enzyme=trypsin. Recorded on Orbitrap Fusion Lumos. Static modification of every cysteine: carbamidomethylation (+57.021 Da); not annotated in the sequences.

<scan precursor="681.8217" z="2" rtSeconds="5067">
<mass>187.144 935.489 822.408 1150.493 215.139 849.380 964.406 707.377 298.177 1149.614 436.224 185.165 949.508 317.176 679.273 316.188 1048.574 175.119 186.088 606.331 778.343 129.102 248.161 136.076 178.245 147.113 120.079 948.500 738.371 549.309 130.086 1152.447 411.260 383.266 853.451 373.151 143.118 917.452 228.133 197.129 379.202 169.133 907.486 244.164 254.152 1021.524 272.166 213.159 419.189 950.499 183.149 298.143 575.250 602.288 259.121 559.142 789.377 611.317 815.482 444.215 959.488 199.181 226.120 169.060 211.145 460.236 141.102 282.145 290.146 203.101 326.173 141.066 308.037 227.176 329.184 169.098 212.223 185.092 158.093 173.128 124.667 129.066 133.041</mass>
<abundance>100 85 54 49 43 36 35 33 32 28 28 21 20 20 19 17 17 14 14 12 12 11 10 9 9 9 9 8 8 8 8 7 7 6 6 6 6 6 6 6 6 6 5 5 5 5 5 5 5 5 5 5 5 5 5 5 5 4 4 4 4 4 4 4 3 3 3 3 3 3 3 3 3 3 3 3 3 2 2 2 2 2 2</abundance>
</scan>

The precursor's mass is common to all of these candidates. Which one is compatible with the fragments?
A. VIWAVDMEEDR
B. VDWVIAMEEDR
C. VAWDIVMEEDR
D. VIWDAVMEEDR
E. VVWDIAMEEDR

The answer is VIWDAVMEEDR, option D. Matched b and y ions: 7 for A, 4 for B, 5 for C, 9 for D and 4 for E.

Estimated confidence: firm
Peak annotations:
m/z 158.093: y1-NH3
m/z 175.119: y1
m/z 185.165: a2
m/z 213.159: b2
m/z 290.146: y2
m/z 373.151: internal-WDA
m/z 419.189: y3
m/z 679.273: y5
m/z 778.343: y6
m/z 849.380: y7
m/z 964.406: y8
m/z 1150.493: y9
Likely interfering peptide: TLTIIDTGIGMTK (2+, m/z 682.38): y1 147.113, b2 215.139, y2 248.161, b3 316.188, y3 379.202, y4 436.224, y5 549.309, y6 606.331, y7 707.377, y8 822.408, y9 935.489, y10 1048.574, y11 1149.614